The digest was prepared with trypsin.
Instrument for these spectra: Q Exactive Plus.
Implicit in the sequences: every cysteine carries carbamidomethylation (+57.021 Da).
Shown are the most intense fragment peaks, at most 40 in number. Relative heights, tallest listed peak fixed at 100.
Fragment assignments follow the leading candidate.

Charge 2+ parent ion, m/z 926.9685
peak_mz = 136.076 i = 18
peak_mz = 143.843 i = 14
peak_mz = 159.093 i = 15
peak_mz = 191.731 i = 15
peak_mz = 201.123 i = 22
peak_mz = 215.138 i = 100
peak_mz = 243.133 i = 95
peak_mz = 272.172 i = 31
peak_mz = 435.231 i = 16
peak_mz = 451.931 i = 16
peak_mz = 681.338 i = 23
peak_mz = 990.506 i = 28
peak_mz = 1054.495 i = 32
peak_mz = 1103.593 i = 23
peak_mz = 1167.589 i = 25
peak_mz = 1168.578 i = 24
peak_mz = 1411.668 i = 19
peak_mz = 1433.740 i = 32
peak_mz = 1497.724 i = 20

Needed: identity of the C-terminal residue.
Arginine, i.e. R.

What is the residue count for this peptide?
Peptide length = 15 residues.

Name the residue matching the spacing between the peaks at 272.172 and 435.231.
The step is 163.059; tyrosine (Y) has residue mass 163.063 and matches it.

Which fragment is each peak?
y2 = 272.172; y3 = 435.231; y5 = 681.338; y8 = 1054.495; y9 = 1167.589; y12 = 1497.724; b2 = 243.133; y8-CH4SO = 990.506; y9-CH4SO = 1103.593; a2 = 215.138; internal-IS = 201.123; Y immonium = 136.076; W immonium = 159.093

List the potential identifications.
EIISGWLEMLM[Oxidation]VYPR, 90%; EIISGWLEM[Oxidation]LMVYPR, 5%

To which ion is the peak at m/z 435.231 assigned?
The peak at m/z 435.231 belongs to y3, i.e. the last 3 residues (YPR), charge 1+.

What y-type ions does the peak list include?
y2, y3, y5, y8, y9 and y12.

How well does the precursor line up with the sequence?
The m/z should be 926.9704 in theory, so the error is -2.1 ppm.